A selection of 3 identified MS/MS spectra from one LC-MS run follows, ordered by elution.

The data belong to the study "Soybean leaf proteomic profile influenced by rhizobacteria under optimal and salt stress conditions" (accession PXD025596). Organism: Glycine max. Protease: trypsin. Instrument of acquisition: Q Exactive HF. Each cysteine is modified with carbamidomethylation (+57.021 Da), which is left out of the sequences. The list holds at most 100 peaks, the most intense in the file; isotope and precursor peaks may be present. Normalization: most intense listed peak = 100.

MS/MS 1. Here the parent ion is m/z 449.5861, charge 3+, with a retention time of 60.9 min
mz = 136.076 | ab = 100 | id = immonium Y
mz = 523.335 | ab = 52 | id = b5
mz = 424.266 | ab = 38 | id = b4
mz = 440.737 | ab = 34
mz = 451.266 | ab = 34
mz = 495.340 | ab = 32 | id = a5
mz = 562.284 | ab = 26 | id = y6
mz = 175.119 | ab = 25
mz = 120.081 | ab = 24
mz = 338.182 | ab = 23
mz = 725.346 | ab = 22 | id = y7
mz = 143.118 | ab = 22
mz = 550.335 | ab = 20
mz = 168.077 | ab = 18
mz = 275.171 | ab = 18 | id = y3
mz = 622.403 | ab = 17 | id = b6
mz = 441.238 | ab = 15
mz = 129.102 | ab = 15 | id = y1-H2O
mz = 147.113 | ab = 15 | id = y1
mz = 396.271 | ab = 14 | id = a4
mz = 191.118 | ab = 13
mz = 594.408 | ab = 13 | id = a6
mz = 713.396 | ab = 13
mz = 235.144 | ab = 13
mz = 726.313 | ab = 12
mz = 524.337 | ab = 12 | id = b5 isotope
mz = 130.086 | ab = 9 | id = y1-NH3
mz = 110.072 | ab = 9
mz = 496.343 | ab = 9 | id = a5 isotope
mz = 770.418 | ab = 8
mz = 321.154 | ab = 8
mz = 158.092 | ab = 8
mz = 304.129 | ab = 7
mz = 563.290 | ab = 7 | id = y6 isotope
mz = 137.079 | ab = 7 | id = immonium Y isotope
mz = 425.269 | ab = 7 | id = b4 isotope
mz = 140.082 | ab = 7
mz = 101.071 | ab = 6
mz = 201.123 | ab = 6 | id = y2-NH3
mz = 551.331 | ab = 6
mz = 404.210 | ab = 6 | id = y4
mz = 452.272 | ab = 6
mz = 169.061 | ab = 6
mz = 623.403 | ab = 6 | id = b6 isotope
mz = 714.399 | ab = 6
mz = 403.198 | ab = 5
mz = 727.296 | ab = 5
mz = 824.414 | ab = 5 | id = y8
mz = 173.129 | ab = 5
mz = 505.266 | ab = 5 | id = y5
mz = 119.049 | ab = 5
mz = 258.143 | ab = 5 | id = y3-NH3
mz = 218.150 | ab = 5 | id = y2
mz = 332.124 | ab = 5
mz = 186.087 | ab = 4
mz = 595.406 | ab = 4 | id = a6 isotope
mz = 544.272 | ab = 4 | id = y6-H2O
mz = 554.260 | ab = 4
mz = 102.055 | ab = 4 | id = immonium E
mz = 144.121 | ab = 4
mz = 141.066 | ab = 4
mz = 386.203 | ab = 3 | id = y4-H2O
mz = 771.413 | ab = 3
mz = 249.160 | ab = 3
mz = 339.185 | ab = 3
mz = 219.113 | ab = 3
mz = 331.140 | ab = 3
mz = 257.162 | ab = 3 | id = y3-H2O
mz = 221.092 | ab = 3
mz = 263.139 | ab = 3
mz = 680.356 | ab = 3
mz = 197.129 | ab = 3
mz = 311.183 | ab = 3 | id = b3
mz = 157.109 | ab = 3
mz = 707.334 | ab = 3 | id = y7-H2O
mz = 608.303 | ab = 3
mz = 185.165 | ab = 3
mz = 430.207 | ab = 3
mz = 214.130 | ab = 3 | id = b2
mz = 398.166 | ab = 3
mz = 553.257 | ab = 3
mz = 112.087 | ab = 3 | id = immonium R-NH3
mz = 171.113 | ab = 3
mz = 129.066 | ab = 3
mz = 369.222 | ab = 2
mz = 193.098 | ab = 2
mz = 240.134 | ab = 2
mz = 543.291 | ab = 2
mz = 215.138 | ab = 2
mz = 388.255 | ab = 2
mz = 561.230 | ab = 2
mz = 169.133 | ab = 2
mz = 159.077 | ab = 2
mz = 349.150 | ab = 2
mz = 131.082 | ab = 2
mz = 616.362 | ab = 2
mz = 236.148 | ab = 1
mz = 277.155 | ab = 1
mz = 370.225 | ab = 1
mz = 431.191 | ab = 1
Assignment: RGPLVVYGTEGAK
Assignment confidence: 99%
Backbone bonds with an ion: 11 of 12
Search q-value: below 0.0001
Neutral mass: 1345.736 Da
Apparently also in the isolation window: QGYVIYR, charge 2, m/z 449.74; its peaks: y1 175.119, b2 186.087, y2 338.182, b3 349.150, y3 451.266, y4 550.335, y5 713.396, y6 770.418

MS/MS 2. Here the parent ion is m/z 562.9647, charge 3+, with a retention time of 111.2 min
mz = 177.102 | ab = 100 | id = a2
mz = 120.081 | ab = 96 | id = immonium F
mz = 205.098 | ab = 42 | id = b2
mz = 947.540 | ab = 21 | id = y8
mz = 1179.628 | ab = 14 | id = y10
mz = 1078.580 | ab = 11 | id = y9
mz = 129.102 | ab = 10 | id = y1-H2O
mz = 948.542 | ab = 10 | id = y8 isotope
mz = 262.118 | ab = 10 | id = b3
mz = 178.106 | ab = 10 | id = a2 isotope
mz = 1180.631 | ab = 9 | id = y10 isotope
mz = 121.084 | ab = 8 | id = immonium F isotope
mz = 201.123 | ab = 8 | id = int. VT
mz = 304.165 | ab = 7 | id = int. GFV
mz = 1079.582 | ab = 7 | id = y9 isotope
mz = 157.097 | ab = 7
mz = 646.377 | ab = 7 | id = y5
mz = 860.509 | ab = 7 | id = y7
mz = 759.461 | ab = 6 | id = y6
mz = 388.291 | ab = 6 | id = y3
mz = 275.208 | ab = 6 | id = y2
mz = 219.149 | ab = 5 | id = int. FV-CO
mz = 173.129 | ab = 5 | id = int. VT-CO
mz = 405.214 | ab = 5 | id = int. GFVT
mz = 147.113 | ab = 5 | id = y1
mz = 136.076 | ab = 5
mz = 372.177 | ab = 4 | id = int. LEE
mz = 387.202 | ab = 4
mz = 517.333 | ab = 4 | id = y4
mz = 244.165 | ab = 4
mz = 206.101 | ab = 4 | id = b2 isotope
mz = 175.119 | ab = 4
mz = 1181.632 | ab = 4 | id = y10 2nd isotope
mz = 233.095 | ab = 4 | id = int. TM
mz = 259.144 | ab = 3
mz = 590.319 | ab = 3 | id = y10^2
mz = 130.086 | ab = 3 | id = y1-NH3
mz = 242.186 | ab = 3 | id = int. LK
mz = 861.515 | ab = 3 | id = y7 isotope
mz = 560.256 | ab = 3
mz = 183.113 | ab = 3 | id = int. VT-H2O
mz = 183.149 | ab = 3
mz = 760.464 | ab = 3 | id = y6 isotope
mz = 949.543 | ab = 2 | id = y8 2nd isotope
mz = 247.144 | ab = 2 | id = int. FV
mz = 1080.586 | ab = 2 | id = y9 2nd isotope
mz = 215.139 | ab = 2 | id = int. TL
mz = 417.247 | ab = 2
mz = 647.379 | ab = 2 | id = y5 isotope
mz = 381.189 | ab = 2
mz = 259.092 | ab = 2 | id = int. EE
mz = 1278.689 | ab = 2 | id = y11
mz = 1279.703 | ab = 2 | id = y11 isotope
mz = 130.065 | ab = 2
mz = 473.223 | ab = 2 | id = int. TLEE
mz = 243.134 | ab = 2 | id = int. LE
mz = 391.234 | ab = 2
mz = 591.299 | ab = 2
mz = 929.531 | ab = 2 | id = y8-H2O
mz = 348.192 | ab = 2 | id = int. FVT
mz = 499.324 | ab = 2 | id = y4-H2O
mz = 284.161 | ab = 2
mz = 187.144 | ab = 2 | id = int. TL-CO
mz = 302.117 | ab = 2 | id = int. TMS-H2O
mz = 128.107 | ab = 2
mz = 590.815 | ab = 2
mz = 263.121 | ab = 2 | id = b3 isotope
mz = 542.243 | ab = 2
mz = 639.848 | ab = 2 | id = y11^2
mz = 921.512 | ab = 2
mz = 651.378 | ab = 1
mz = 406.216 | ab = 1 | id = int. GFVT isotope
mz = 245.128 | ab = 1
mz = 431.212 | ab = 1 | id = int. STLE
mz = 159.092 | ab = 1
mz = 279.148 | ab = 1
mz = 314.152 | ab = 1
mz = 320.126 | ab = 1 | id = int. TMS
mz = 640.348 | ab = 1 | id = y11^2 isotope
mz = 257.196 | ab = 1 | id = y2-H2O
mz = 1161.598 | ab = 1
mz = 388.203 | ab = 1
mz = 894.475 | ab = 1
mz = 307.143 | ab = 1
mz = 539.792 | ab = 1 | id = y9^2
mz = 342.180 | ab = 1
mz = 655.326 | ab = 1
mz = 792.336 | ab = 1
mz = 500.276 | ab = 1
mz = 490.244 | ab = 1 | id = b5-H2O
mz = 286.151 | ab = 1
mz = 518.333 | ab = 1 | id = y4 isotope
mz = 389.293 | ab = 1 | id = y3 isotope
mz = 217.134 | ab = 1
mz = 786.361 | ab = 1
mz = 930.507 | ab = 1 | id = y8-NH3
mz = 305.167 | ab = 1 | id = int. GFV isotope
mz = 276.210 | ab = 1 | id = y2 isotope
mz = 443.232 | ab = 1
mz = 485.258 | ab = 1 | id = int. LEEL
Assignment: GFGFVTMSTLEELKK
Assignment confidence: 99%
Backbone bonds with an ion: 13 of 14
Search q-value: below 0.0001
Neutral mass: 1685.872 Da

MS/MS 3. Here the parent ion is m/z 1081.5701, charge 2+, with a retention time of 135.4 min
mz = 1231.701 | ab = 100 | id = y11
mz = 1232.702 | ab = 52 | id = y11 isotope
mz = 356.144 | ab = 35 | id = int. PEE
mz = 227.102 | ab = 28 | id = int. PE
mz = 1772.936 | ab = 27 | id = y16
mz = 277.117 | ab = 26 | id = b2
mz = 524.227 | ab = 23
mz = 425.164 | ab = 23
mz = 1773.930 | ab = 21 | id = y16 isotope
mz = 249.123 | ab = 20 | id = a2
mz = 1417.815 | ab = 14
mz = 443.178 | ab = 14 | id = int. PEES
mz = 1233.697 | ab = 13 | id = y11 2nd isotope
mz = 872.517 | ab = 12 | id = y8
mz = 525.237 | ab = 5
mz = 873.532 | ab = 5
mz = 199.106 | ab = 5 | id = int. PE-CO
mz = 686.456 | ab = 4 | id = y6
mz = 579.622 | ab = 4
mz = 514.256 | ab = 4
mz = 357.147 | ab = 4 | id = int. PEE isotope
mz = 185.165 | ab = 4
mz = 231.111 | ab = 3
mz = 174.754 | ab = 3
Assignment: EFIPEESVPYVGEALTILR
Assignment confidence: 90%
Backbone bonds with an ion: 5 of 18
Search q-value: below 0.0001
Neutral mass: 2161.126 Da